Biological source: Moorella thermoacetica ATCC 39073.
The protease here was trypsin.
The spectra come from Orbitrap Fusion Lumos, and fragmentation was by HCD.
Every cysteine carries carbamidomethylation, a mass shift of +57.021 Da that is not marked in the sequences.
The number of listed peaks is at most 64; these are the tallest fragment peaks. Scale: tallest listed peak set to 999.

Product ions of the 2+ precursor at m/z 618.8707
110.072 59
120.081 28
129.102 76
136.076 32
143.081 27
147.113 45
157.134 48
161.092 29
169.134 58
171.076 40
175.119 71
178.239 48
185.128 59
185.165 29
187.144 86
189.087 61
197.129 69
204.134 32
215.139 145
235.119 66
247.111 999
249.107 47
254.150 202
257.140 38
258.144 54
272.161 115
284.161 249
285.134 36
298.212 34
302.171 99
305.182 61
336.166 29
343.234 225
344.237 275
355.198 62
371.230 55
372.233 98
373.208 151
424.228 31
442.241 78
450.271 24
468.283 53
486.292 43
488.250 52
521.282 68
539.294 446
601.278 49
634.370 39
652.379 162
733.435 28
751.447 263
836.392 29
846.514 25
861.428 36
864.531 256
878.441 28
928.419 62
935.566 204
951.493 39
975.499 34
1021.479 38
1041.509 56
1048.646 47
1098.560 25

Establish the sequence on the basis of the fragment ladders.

Converting the precursor at m/z 618.8707 (2+) to neutral mass gives 1235.727 Da.

y-ion ladder, read starting at the C-terminus, from H2O plus a proton (19.018):
y1 147.113: +128.095 = K
y2 204.134: +57.021 = G
y3 305.182: +101.048 = T
y4 442.241: +137.059 = H
y5 539.294: +97.053 = P
y6 652.379: +113.085 = L/I
y7 751.447: +99.068 = V
y8 864.531: +113.084 = L/I
y9 935.566: +71.035 = A
y10 1048.646: +113.080 = L/I
From the last y ion up to MH+: 188.09 = a gap that fits S + T (order open)

We read the b series from the N-terminus, starting from a proton (1.007):
b2 189.087: +188.080 = a gap that fits G + M, or S + T (order open)
b3 302.171: +113.084 = L/I
b4 373.208: +71.037 = A
b5 486.292: +113.084 = L/I

What the steps support is <gap 188.080>LALVLPHTGK; they leave the rest open. Each L may be isoleucine.

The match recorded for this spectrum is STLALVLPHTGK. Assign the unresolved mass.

- ST: calculated 188.080, observed 188.080
The whole peptide comes to 1235.724 Da, against 1235.727 measured.

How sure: 99%
Assignments: 110.072 Imm-H | 129.102 y1-H2O+ | 147.113 y1+ | 157.134 internal LA-CO | 161.092 a2+ | 171.076 b2-H2O+ | 185.128 internal LA | 187.144 internal TL-CO | 189.087 b2+ | 197.129 internal TL-H2O | 204.134 y2+ | 215.139 internal TL | 235.119 internal PH | 284.161 b3-H2O+ | 298.212 internal LAL | 302.171 b3+ | 305.182 y3+ | 336.166 internal PHT | 355.198 b4-H2O+ | 373.208 b4+ | 424.228 y4-H2O+ | 442.241 y4+ | 468.283 y9++ | 486.292 b5+ | 521.282 y5-H2O+ | 539.294 y5+ | 634.370 y6-H2O+ | 652.379 y6+ | 733.435 y7-H2O+ | 751.447 y7+ | 846.514 y8-H2O+ | 864.531 y8+ | 935.566 y9+ | 1048.646 y10+